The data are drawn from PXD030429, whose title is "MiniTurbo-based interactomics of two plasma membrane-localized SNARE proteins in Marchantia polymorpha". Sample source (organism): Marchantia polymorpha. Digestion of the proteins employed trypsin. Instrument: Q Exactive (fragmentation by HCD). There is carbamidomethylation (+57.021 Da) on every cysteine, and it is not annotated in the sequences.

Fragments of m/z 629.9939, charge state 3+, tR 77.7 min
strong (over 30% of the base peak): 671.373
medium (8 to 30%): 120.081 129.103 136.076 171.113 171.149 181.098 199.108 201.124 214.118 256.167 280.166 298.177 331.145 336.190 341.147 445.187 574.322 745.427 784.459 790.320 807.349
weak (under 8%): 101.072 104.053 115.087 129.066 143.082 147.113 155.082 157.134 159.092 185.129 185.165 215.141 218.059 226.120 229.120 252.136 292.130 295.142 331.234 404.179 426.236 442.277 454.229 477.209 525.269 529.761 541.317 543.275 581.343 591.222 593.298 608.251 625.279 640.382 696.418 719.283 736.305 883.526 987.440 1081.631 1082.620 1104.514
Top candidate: CGINYQAPTVIPGADLAK
Estimated confidence: very high, 99%
Could also be: none in contention
Modifications: only the fixed ones | Molecular formula: C83H134N22O26S | Calculated monoisotopic mass: 1886.9560 Da | Error: +2.0 ppm | Bond coverage: 12 of 17 | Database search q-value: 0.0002 | Species: Marchantia polymorpha | Neutral mass: 1886.960 Da | Order not fixed by the main ion series: C1-G2, P8-T9, G13-D15, L16-A17
Fragment annotation:
mz,ion
147.113,y1
331.234,y3
574.322,y6
671.373,y7
336.190,y7²⁺
784.459,y8
883.526,y9
1081.631,y11
541.317,y11²⁺
218.059,b2
331.145,b3
445.187,b4
608.251,b5
736.305,b6
807.349,b7
1104.514,b10
129.103,y1-H2O
201.124,y2-NH3
591.222,b5-NH3
719.283,b6-NH3
790.320,b7-NH3
987.440,b9-H2O
129.066,internal-GA
155.082,internal-PG
157.134,internal-LA-CO
171.113,internal-GI
181.098,internal-PT-H2O
185.129,internal-LA
199.108,internal-PT
226.120,internal-PGA
229.120,internal-DL
280.166,internal-PTV-H2O
292.130,internal-YQ
298.177,internal-PTV
341.147,internal-PGAD
454.229,internal-PGADL
477.209,internal-NYQA
525.269,internal-PGADLA
101.072,imm(Q)
136.076,imm(Y)